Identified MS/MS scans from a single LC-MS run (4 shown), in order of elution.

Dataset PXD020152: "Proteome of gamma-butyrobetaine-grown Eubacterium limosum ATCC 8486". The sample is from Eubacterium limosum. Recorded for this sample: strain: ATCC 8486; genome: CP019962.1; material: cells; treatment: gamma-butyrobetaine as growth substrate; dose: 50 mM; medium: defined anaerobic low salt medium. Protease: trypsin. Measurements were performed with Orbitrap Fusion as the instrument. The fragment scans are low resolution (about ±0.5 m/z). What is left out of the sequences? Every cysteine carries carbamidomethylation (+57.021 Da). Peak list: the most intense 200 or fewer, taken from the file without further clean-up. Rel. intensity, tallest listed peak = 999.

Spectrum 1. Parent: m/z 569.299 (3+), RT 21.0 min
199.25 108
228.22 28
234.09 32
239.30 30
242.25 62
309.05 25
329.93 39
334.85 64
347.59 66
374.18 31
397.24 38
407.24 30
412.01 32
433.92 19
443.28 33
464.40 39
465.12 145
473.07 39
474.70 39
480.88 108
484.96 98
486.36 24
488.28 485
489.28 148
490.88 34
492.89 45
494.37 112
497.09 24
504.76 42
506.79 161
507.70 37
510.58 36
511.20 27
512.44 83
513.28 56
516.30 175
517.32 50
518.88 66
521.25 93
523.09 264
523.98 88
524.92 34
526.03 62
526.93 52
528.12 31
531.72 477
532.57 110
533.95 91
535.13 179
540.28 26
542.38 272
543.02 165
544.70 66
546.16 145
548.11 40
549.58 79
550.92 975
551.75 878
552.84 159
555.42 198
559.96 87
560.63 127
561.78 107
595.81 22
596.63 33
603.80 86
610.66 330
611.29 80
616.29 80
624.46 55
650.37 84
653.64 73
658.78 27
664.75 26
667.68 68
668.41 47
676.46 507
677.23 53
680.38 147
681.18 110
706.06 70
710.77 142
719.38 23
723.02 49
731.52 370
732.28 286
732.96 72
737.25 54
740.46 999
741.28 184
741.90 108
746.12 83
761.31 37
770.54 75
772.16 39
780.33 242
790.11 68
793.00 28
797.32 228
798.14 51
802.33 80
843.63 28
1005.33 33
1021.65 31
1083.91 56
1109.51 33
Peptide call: ILQMHANHREEISK - almost certain
Modified residues: none | Calculated mass: 1704.8730 Da
Peak annotations: 234.09 = y2 | 761.31 = y6 | 506.79 = y8 2+ | 610.66 = y10 2+ | 676.46 = y11 2+ | 740.46 = y12 2+ | 797.32 = y13 2+ | 531.72 = y13 3+ | 486.36 = b4 | 616.29 = b10 2+ | 680.38 = b11 2+ | 780.33 = b13 2+ | 731.52 = y12-H2O 2+ | 199.25 = a2 | 542.38 = y9 2+ or b9-H2O 2+

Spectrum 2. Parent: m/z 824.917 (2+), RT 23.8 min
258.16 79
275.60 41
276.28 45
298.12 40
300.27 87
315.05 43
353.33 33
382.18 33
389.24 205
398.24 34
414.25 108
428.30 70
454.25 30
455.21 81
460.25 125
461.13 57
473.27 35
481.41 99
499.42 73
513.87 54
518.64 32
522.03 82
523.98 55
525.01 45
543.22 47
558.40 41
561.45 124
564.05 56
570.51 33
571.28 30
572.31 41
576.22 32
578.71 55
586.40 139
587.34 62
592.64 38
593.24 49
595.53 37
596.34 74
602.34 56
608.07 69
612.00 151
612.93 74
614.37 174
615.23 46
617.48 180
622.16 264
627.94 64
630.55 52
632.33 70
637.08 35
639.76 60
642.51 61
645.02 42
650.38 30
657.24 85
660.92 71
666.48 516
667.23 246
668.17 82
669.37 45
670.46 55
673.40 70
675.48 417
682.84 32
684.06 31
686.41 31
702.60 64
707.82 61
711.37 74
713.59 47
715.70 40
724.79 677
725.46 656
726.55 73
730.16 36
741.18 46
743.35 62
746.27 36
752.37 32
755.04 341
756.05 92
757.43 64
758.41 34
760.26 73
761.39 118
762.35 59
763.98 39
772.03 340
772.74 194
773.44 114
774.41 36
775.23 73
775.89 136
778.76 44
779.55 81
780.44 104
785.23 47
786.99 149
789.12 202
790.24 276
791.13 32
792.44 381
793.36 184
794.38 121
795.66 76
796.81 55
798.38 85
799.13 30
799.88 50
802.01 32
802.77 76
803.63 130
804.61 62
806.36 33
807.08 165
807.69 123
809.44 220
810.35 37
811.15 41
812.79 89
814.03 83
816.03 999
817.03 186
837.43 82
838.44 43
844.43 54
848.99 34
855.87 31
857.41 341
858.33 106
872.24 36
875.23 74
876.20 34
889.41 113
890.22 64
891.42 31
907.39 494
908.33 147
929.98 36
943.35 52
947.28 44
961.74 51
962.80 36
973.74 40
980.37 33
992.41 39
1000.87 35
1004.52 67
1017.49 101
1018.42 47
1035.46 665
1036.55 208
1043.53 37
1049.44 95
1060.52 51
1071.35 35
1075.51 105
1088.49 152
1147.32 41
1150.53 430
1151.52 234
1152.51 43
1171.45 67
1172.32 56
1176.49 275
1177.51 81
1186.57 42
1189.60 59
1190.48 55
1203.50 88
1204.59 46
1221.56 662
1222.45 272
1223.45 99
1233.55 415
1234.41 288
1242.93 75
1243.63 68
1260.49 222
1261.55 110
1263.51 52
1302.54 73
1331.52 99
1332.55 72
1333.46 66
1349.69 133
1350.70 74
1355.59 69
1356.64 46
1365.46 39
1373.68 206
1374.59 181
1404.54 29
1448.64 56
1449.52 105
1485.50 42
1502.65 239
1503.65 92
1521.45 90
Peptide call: SIVQADKDCATALEK - almost certain
Modified residues: only the fixed ones | Calculated mass: 1647.8138 Da
Peak annotations: 389.24 = y3 | 460.25 = y4 | 561.45 = y5 | 632.33 = y6 | 792.44 = y7 | 907.39 = y8 | 1035.46 = y9 | 1150.53 = y10 | 1221.56 = y11 | 1349.69 = y12 | 675.48 = y12 2+ | 1448.64 = y13 | 724.79 = y13 2+ | 300.27 = b3 | 428.30 = b4 | 857.41 = b8 | 1017.49 = b9 | 1088.49 = b10 | 1189.60 = b11 | 1260.49 = b12 | 1373.68 = b13 | 1502.65 = b14 | 258.16 = y2-H2O | 889.41 = y8-H2O | 1203.50 = y11-H2O | 666.48 = y12-H2O 2+ | 596.34 = b6-H2O | 1243.63 = b12-NH3 | 1355.59 = b13-H2O | 614.37 = b6 or y6-H2O | 816.03 = p-H2O 2+ | 793.36 = y7 M+1 | 858.33 = b8 M+1 | 890.22 = y8-H2O M+1 | 908.33 = y8 M+1 | 1036.55 = y9 M+1 | 1151.52 = y10 M+1 | 1190.48 = b11 M+1 | 1222.45 = y11 M+1 | 1261.55 = b12 M+1 | 1350.70 = y12 M+1 | 1374.59 = b13 M+1 | 1503.65 = b14 M+1

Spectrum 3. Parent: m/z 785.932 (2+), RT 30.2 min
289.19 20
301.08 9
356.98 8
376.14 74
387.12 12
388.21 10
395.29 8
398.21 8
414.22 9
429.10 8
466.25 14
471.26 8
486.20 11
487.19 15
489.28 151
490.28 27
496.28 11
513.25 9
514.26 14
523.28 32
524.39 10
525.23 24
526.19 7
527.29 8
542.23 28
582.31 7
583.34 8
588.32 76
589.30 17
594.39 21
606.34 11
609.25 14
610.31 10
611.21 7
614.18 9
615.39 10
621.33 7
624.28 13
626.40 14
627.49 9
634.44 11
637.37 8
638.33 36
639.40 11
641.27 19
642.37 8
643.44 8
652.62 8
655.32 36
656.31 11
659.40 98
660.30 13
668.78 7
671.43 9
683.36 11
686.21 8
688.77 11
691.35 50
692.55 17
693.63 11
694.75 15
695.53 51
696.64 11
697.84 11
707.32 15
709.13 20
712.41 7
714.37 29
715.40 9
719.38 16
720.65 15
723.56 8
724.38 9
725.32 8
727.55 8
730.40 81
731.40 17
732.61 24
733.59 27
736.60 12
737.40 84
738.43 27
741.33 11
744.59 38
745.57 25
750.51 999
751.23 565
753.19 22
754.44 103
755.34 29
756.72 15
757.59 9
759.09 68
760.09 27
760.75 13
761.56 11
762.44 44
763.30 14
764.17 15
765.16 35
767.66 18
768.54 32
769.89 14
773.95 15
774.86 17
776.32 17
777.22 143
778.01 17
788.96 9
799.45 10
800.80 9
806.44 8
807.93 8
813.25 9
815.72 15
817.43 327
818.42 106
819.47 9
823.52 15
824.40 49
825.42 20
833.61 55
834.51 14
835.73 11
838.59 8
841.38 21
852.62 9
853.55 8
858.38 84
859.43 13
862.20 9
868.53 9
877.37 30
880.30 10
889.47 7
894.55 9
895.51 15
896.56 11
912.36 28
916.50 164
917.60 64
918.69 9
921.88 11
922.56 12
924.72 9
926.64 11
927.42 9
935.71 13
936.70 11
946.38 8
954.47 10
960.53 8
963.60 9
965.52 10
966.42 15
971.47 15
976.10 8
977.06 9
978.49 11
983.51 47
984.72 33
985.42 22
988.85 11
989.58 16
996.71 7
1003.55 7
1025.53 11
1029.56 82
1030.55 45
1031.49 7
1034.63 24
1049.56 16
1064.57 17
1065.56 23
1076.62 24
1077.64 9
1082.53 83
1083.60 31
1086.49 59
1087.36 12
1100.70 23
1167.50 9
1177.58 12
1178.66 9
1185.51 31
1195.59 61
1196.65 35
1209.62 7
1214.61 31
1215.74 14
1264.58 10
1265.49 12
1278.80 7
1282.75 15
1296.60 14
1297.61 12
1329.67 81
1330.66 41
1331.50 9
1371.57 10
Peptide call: IQDNALVSAAVLSNR - almost certain
Modified residues: none | Calculated mass: 1569.8475 Da
Peak annotations: 289.19 = y2 | 376.14 = y3 | 489.28 = y4 | 588.32 = y5 | 659.40 = y6 | 730.40 = y7 | 817.43 = y8 | 916.50 = y9 | 1029.56 = y10 | 1100.70 = y11 | 1214.61 = y12 | 1329.67 = y13 | 542.23 = b5 | 655.32 = b6 | 754.44 = b7 | 841.38 = b8 | 912.36 = b9 | 983.51 = b10 | 1082.53 = b11 | 1195.59 = b12 | 525.23 = b5-NH3 | 638.33 = b6-NH3 | 737.40 = b7-NH3 | 824.40 = b8-NH3 | 1065.56 = b11-NH3 | 777.22 = p-H2O 2+ | 490.28 = y4 M+1 | 526.19 = b5-NH3 M+1 | 589.30 = y5 M+1 | 639.40 = b6-NH3 M+1 | 656.31 = b6 M+1 | 660.30 = y6 M+1 | 731.40 = y7 M+1 | 738.43 = b7-NH3 M+1 | 755.34 = b7 M+1 | 818.42 = y8 M+1 | 825.42 = b8-NH3 M+1 | 917.60 = y9 M+1 | 1030.55 = y10 M+1 | 1215.74 = y12 M+1 | 1330.66 = y13 M+1

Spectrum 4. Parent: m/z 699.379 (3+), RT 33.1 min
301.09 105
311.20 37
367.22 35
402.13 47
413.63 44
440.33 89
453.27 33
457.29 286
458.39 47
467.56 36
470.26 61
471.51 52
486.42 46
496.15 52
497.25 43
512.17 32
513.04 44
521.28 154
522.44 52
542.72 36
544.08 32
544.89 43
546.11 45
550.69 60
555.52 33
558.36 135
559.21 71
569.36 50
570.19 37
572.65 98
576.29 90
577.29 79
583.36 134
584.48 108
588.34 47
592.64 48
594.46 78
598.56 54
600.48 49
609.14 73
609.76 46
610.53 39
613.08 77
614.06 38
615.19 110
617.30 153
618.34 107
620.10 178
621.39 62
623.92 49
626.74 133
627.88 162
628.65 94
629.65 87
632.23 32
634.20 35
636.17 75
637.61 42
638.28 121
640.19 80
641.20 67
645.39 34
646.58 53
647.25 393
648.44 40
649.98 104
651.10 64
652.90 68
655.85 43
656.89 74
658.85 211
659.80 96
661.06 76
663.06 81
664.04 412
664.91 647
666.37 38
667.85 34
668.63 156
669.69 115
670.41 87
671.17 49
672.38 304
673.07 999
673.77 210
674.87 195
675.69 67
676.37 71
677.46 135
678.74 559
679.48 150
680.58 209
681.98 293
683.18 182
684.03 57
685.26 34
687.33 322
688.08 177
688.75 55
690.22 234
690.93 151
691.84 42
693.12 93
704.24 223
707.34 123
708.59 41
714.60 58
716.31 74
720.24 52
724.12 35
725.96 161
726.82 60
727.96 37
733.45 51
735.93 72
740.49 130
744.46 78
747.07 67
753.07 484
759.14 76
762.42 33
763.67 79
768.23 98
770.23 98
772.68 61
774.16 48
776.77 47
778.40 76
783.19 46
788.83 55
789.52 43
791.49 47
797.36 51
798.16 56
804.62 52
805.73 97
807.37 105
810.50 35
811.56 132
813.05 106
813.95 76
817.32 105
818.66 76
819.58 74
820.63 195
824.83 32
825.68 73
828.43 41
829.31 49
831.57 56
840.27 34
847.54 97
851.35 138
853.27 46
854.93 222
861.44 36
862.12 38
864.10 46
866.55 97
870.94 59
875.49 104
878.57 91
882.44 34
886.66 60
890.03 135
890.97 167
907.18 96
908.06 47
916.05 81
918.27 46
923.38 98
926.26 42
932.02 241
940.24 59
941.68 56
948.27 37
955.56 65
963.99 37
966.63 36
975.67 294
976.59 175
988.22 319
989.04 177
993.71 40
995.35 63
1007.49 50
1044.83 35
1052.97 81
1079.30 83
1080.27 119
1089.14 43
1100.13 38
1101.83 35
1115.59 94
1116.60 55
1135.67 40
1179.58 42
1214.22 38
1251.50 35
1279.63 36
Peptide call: VNAINAQLVELNISCPNVK - highly likely
Modified residues: only the fixed ones | Calculated mass: 2095.1096 Da
Peak annotations: 457.29 = y4 | 617.30 = y5 | 704.24 = y6 | 817.32 = y7 | 1279.63 = b12 | 740.49 = b14 2+ | 820.63 = b15 2+ | 975.67 = b18 2+ | 687.33 = y6-NH3 | 583.36 = b6 or b11 2+ | 458.39 = y4 M+1